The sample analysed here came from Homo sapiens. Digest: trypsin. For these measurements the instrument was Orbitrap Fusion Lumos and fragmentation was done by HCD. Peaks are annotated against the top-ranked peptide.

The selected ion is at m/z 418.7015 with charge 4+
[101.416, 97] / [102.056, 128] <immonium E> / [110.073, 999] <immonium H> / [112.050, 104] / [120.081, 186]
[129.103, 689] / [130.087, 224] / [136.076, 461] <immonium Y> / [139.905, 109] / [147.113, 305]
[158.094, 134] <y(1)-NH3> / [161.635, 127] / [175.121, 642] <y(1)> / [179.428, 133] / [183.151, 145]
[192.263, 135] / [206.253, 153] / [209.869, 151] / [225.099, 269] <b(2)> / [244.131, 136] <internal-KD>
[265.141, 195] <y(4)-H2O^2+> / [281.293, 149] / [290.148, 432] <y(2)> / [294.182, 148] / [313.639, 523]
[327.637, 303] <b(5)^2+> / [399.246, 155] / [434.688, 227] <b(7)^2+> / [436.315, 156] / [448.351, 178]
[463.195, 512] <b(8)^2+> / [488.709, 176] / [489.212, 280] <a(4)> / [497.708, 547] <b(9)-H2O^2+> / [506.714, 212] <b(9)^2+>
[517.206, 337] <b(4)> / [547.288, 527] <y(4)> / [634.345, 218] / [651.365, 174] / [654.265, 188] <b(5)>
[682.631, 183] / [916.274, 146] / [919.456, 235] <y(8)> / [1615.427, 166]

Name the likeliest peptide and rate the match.
HSQ[+0.9840]YHVDGSLEKDR 95%

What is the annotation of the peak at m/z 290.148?
m/z 290.148 is identified as y(2), representing the last 2 residues (DR), charge 1+.

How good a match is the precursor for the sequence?
The calculated m/z is 418.6985, so the error is +7.2 ppm.

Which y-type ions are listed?
y1, y2, y4 and y8.

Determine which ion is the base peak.
Peak at m/z 110.073, assigned immonium H: the immonium ion of histidine.